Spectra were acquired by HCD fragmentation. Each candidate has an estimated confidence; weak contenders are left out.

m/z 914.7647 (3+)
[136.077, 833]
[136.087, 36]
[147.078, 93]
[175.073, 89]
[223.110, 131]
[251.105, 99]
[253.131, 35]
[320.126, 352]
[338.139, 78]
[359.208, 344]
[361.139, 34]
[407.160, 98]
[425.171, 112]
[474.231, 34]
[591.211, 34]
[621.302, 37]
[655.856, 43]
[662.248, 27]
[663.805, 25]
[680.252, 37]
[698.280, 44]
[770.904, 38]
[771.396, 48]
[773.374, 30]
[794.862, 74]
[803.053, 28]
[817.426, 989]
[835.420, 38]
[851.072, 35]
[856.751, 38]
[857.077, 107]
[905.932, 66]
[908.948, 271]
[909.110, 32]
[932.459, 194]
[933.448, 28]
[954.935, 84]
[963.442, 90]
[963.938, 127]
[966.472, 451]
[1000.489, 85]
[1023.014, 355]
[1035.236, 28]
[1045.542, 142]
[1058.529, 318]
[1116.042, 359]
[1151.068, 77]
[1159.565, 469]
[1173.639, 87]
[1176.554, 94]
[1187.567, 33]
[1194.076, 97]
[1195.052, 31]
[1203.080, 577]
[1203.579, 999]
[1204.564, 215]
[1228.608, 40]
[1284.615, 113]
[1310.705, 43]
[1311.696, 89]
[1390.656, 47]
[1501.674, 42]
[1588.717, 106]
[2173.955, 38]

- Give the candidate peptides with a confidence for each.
  SSYSSDALDFETEHKLDPVFDSPR
How sure: 99%

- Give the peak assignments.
  136.077 is Y immonium, 147.078 is a2, 175.073 is b2, 223.110 is internal SY-CO, 251.105 is internal SY, 320.126 is b3-H2O, 338.139 is b3, 359.208 is y3, 361.139 is internal SSDA, 407.160 is b4-H2O, 425.171 is b4, 474.231 is y4, 621.302 is y5, 655.856 is y11++, 680.252 is b7-H2O, 698.280 is b7, 770.904 is y13++, 817.426 is y7, 835.420 is y14++, 905.932 is b16++, 908.948 is y15++, 932.459 is y8, 954.935 is b17-NH3++, 963.442 is b17++, 963.938 is b17++ isotope, 966.472 is y16++, 1023.014 is y17++, 1045.542 is y9, 1058.529 is y18++, 1116.042 is y19++, 1159.565 is y20++, 1173.639 is y10, 1194.076 is y21-H2O++, 1203.080 is y21++, 1203.579 is y21++ isotope, 1284.615 is y22++, 1310.705 is y11

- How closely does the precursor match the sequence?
  Theoretical m/z 914.7558; mass error +9.7 ppm.

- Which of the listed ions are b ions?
  b2, b3, b4, b7, b16 and b17.